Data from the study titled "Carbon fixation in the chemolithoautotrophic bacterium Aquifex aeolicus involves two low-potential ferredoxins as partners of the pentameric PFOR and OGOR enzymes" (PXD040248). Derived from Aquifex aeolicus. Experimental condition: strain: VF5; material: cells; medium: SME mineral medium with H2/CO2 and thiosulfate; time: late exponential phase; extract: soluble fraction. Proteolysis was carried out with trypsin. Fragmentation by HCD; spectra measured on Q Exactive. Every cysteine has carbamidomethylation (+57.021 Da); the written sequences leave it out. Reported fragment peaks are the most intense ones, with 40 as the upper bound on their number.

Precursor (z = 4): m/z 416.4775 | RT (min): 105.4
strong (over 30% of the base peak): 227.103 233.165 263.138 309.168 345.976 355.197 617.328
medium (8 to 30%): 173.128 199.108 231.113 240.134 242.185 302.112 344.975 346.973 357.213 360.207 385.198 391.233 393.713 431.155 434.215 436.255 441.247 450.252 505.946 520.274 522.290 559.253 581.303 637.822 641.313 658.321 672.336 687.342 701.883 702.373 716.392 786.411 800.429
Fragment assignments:
263.138,y2
391.233,y3
520.274,y4
617.328,y5
309.168,y5^2+
716.392,y6
637.822,y10^2+
505.946,y12^3+
233.165,a2
355.197,internal-PEK
357.213,internal-LKD
431.155,internal-DWE
559.253,internal-KDWE
Putative IDs: {"FLKDWEKVPEKPF": "confident"}
PTMs: none; Molecular formula: C82H119N17O20; Calculated monoisotopic mass: 1661.8817 Da; Explained intensity: 49%; Cleavages seen: 7 of 12; Taxon: Aquifex aeolicus